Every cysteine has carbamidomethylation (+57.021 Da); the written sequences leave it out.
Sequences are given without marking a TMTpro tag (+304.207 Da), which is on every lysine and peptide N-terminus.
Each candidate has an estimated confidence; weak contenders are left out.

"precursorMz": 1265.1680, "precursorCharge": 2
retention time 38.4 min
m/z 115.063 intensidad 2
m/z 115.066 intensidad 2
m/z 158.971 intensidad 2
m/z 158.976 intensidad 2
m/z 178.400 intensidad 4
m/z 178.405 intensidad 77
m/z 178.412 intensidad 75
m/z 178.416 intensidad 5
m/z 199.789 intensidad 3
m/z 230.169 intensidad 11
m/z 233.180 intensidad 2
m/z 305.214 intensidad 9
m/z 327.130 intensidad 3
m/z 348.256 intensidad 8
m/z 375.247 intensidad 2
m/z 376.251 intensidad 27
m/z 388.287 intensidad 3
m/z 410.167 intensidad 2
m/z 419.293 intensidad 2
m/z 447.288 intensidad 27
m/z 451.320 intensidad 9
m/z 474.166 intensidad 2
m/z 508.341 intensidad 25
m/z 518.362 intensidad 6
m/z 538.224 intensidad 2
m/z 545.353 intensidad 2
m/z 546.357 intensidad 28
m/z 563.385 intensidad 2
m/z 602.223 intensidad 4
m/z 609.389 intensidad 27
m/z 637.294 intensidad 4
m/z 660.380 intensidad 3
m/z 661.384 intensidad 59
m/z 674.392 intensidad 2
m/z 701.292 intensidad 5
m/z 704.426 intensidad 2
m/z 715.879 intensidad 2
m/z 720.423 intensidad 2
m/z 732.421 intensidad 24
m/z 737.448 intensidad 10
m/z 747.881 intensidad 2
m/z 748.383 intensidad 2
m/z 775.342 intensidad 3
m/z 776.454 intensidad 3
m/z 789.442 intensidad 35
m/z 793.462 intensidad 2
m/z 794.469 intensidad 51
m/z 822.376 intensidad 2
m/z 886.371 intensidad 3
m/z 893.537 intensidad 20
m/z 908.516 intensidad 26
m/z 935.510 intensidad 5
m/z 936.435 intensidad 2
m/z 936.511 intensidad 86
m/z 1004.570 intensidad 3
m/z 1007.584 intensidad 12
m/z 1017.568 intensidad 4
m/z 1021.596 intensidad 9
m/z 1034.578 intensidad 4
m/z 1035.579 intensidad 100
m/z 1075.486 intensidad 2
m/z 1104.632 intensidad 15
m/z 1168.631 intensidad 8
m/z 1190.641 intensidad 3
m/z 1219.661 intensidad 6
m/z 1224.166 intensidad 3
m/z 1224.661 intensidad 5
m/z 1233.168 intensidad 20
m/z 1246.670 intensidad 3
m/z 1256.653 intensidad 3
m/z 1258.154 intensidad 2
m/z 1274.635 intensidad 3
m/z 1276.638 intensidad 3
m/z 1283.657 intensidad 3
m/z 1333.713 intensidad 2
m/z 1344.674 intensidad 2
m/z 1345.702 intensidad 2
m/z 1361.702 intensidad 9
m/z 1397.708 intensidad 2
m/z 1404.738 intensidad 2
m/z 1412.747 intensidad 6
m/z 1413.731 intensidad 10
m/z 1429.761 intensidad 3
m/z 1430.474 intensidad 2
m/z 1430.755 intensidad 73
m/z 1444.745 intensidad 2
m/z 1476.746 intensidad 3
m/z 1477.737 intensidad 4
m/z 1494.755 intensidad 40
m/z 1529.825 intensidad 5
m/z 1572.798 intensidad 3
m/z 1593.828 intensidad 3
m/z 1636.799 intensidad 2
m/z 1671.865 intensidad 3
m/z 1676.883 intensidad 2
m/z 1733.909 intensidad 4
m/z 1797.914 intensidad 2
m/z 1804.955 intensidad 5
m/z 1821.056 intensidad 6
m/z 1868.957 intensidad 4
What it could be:
1) AAVDAGFVPNDM(ox)QVGQTGK (confidence 0.99)
Modifications: oxidation on M12 | Elemental formula: C97[13C]14H179N25[15N]4O35S | Precursor mass error: +1.0 ppm | Protein: Electron transfer flavoprotein subunit alpha, mitochondrial (ETFA, P13804) | Residues: 250-268 | Stretches of unproven order: none
Matched peaks: 451.320 y1, 508.341 y2, 609.389 y3, 737.448 y4, 794.469 y5, 893.537 y6, 1021.596 y7, 1168.631 y8, 1283.657 y9, 1397.708 y10, 1494.755 y11, 747.881 y11++, 1593.828 y12, 1797.914 y14, 1868.957 y15, 376.251 b1, 447.288 b2, 546.357 b3, 661.384 b4, 732.421 b5, 789.442 b6, 936.511 b7, 1035.579 b8, 1246.670 b10, 1361.702 b11, 1636.799 b13, 720.423 y4-NH3, 776.454 y5-H2O, 1004.570 y7-NH3, 1104.632 y8-CH4SO, 1219.661 y9-CH4SO, 1430.755 y11-CH4SO, 1476.746 y11-H2O, 1477.737 y11-NH3, 715.879 y11-CH4SO++, 1529.825 y12-CH4SO, 1676.883 y13-CH4SO, 1733.909 y14-CH4SO, 1804.955 y15-CH4SO, 1017.568 b8-H2O, 1344.674 b11-NH3, 1444.745 b12-CH4SO, 1572.798 b13-CH4SO, 1671.865 b14-CH4SO, 348.256 a1, 419.293 a2, 518.362 a3, 704.426 a5, 908.516 a7, 1007.584 a8, 1333.713 a11, 1233.168 prec-CH4SO++, 1256.653 prec-NH3++, 327.130 internal-PND, 474.166 internal-PNDM(ox), 602.223 internal-PNDM(ox)Q, 701.292 internal-PNDM(ox)QV, 305.214 whole tag, 748.383 y11++ M+1

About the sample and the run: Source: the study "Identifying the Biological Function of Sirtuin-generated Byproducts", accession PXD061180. The biological material was derived from Homo sapiens. The sample: strain: HCT116; material: cell lysate; extract: soluble fraction after 48-58 °C heat gradient; multiplexed treatments: water control, O-acetyl-ADP-ribose, ADP-ribose, nicotinamide, NAD, AMP (1 mM each). enzyme=trypsin. Note that the data were acquired on Orbitrap Fusion Lumos with HCD fragmentation.